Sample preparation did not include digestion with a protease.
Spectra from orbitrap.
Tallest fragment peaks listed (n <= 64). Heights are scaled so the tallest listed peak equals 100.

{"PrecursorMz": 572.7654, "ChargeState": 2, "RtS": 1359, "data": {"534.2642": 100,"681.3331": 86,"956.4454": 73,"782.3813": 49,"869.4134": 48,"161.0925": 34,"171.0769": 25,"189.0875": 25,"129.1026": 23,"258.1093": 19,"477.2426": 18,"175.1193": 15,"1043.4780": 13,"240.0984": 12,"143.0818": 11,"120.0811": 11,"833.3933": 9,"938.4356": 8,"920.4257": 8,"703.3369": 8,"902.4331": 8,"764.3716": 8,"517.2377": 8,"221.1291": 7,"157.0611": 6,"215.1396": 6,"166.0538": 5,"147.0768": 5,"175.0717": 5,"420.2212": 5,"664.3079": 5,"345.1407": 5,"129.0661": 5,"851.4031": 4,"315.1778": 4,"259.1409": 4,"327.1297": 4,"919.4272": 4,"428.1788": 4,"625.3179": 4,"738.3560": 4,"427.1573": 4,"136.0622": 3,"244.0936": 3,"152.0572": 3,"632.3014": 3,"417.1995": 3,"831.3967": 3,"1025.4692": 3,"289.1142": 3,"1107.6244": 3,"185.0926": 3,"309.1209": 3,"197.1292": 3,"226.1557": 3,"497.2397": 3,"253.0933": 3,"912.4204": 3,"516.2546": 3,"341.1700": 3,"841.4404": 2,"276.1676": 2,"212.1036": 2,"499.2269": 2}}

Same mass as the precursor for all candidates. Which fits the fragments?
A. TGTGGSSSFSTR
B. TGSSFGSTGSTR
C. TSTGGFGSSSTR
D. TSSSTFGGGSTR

Candidate D: TSSSTFGGGSTR. Matched b and y ion counts: 3 for A, 4 for B, 5 for C and 12 for D.

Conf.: almost certain, 99%
Identified fragments: 120.0811 [Imm-F], 147.0768 [internal SS-CO], 157.0611 [internal SS-H2O], 161.0925 [a2], 171.0769 [b2-H2O], 175.0717 [internal SS], 175.1193 [y1], 189.0875 [b2], 258.1093 [b3-H2O], 259.1409 [y2-NH3], 276.1676 [y2], 341.1700 [y7^2+], 345.1407 [b4-H2O], 420.2212 [y4], 477.2426 [y5], 516.2546 [y6-H2O], 517.2377 [y6-NH3], 534.2642 [y6], 664.3079 [y7-NH3], 681.3331 [y7], 764.3716 [y8-H2O], 782.3813 [y8], 851.4031 [y9-H2O], 869.4134 [y9], 938.4356 [y10-H2O], 956.4454 [y10], 1025.4692 [y11-H2O], 1043.4780 [y11]